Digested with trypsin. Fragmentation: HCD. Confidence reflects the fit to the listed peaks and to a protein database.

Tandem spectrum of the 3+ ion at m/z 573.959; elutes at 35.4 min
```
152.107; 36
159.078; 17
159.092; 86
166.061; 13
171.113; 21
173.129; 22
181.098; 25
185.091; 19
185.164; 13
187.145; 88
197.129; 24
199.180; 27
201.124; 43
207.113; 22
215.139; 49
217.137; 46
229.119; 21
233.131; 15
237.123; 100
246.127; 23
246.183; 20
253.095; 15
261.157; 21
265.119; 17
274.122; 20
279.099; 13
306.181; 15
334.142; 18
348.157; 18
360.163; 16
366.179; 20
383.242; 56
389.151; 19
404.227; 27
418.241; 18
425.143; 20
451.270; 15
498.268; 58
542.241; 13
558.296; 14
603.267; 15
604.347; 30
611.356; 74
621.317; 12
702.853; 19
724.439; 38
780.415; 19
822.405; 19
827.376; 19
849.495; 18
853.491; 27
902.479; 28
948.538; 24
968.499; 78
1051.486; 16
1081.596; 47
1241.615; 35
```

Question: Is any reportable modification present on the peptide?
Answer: Yes, the peptide is modified: carbamidomethylation on C5.

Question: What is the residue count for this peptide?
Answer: The peptide has 14 residues.

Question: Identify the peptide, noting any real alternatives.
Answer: LTTYC(+57.02)LDEIIDHVK
Confidence: almost certain

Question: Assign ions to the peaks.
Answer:
ion	m/z
a2	187.145
y8	968.499
y5	611.356
y4	498.268
y3	383.242
b2	215.139
y9	1081.596
y6	724.439
y10	1241.615
y7	853.491
b2-H2O	197.129
y2	246.183
IDH internal	366.179
y11^2	702.853
C(+57.02)LD internal	389.151
y7-H2O^2	418.241
y5^2	306.181
y10^2	621.317

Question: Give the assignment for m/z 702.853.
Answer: Assignment for m/z 702.853: y11^2, i.e. the last 11 residues (YCLDEIIDHVK), charge 2+.

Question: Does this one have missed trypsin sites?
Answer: No missed cleavages.